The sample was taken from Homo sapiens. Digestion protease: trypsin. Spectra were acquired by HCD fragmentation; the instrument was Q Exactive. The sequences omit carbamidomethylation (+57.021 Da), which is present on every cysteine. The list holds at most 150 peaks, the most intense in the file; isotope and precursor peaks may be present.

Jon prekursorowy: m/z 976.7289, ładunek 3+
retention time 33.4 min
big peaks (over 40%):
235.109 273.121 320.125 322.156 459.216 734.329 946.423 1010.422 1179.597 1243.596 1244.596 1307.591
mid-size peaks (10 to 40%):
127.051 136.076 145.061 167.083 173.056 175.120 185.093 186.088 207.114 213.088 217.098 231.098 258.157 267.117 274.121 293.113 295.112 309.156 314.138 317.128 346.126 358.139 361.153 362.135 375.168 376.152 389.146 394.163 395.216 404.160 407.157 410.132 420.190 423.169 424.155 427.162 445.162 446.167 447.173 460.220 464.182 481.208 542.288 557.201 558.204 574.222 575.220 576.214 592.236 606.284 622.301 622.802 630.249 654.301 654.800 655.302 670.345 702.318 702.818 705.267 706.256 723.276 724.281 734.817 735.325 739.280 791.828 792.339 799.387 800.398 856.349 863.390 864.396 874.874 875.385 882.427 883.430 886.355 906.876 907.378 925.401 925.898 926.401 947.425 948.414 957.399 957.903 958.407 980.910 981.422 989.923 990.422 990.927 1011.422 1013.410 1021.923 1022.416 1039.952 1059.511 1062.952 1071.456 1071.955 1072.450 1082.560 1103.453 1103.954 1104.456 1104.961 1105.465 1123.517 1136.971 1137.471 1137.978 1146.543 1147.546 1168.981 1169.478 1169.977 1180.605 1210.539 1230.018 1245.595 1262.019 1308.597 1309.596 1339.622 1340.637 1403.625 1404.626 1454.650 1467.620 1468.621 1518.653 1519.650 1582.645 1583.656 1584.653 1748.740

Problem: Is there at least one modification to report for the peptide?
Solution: Yes. Present: oxidation on M18 and oxidation on M23.

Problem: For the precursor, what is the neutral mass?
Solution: 2927.165 Da, from (m/z − 1.00728) × 3.

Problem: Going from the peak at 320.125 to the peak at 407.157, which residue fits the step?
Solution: Delta = 87.032; match: serine (S) (residue mass 87.032).

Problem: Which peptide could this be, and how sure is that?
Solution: GDFSGQMYETTEDCPSIM[Oxidation]EQFHM[Oxidation]R
Assignment confidence: very high, 99%

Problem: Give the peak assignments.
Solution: 175.120 y1 +R; 322.156 y2 +M[Oxidation]; 459.216 y3 +H; 606.284 y4 +F; 863.390 y6 +EQ; 1010.422 y7 +M[Oxidation]; 1123.517 y8 +I; 1210.539 y9 +S; 1307.591 y10 +P; 654.301 y10^2+; 1467.620 y11 +C; 1582.645 y12 +D; 791.828 y12^2+; 856.349 y13^2+ +E; 906.876 y14^2+ +T; 957.399 y15^2+ +T; 1021.923 y16^2+ +E; 1103.453 y17^2+ +Y; 1168.981 y18^2+ +M; 173.056 b2 +GD; 320.125 b3 +F; 407.157 b4 +S; 464.182 b5 +G; 592.236 b6 +Q; 723.276 b7 +M; 886.355 b8 +Y; 258.157 y2-64; 395.216 y3-64; 542.288 y4-64; 670.345 y5-64; 799.387 y6-64; 946.423 y7-64; 1059.511 y8-64; 1146.543 y9-64; 1243.596 y10-64; 622.301 y10-64^2+; 1403.625 y11-64; 1518.653 y12-64; 1748.740 y14-64; 874.874 y14-64^2+; 925.401 y15-64^2+; 989.923 y16-64^2+; 1013.410 y16-17^2+; 1071.456 y17-64^2+; 1136.971 y18-64^2+; 389.146 b4-18; 446.167 b5-18; 574.222 b6-18; 705.267 b7-18; 706.256 b7-17; 145.061 a2; 273.121 SGQ internal; 317.128 GQM internal; 346.126 TED internal; 376.152 YET-18 internal; 394.163 YET internal; 404.160 SGQM internal; 420.190 FSGQ internal; 423.169 QMY internal; 424.155 MYE internal; 447.173 TTED internal; 702.318 PSIM[Oxidation]EQ internal; 136.076 Imm-Y; 460.220 y3 M+1; 622.802 y10-64^2+ M+1; 654.800 y10^2+ M+1; 655.302 y10^2+ M+2; 724.281 b7 M+1; 800.398 y6-64 M+1; 864.396 y6 M+1; 907.378 y14^2+ M+1; 925.898 y15-64^2+ M+1; 926.401 y15-64^2+ M+2; 947.425 y7-64 M+1; 957.903 y15^2+ M+1; 958.407 y15^2+ M+2; 990.422 y16-64^2+ M+1; 990.927 y16-64^2+ M+2; 1011.422 y7 M+1; 1071.955 y17-64^2+ M+1; 1072.450 y17-64^2+ M+2; 1103.954 y17^2+ M+1; 1104.456 y17^2+ M+2; 1104.961 y17^2+ M+3; 1137.471 y18-64^2+ M+1; 1137.978 y18-64^2+ M+2; 1147.546 y9-64 M+1; 1169.478 y18^2+ M+1; 1169.977 y18^2+ M+2; 1244.596 y10-64 M+1; 1245.595 y10-64 M+2; 1308.597 y10 M+1; 1309.596 y10 M+2; 1404.626 y11-64 M+1; 1468.621 y11 M+1; 1519.650 y12-64 M+1; 1583.656 y12 M+1; 1584.653 y12 M+2

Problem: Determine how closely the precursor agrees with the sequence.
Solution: Calculation gives m/z 976.7242, hence an error of +4.8 ppm.

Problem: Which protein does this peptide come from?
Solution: Gamma-crystallin S (CRYGS, P22914), residues 102 to 125.

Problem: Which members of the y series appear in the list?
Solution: y1, y2, y3, y4, y6, y7, y8, y9, y10, y11, y12, y13, y14, y15, y16, y17 and y18.

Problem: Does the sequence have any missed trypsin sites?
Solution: The peptide contains none.